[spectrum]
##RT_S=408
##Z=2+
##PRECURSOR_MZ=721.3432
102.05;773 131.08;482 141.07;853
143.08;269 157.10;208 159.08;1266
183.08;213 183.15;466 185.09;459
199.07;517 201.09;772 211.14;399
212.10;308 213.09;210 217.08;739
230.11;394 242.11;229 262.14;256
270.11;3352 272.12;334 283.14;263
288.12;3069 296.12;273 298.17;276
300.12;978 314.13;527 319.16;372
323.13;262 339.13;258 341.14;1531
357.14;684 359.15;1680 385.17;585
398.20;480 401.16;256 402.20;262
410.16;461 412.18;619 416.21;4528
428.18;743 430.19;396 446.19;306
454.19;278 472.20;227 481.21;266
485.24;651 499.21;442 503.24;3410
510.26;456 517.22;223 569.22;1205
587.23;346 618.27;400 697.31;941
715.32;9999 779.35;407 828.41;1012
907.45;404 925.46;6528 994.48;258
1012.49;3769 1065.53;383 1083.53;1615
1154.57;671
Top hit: ASEAASPLPDSPGDK (99%)
Modified residues: none
Elemental formula: C60H96N16O25
Theoretical neutral mass: 1440.6733 Da
Backbone bonds with an ion: 12 of 14
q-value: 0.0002
Order not shown by the fragments: A1-S2, D14-K15
Assigned peaks: 715.32: y(7); 925.46: y(9); 416.21: y(4); 1012.49: y(10); 503.24: y(5); 270.11: b(3)-H2O; 288.12: b(3); 359.15: b(4); 1083.53: y(11); 341.14: b(4)-H2O; 159.08: b(2); 569.22: internal-PDSPGD; 828.41: y(8); 300.12: internal-PDS; 697.31: y(7)-H2O; 141.07: b(2)-H2O; 102.05: Imm-E; 201.09: internal-EA; 217.08: internal-SE; 357.14: internal-DSPG; 1154.57: y(12); 485.24: y(5)-H2O; 412.18: b(5)-H2O; 199.07: internal-SE-H2O; 131.08: a(2); 398.20: y(4)-H2O; 183.15: internal-PL-CO; 185.09: internal-SP; 510.26: internal-PLPDS; 499.21: b(6)-H2O; 907.45: y(9)-H2O; 618.27: y(6); 211.14: internal-PL; 430.19: b(5); 230.11: internal-AAS; 1065.53: y(11)-H2O; 319.16: y(3); 272.12: internal-EAA; 212.10: internal-AAS-H2O; 454.19: internal-PDSPG; 298.17: internal-SPL; 143.08: internal-AA; 402.20: a(5); 994.48: y(10)-H2O; 262.14: y(2); 242.11: internal-SPG; 517.22: b(6); 183.08: internal-EA-H2O; 213.09: internal-PD; 157.10: internal-SP-CO

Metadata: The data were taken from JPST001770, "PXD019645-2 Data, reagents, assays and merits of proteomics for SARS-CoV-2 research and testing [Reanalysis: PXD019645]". Proteins were proteolysed with trypsin. The experiment used Orbitrap Fusion Lumos as its mass spectrometer.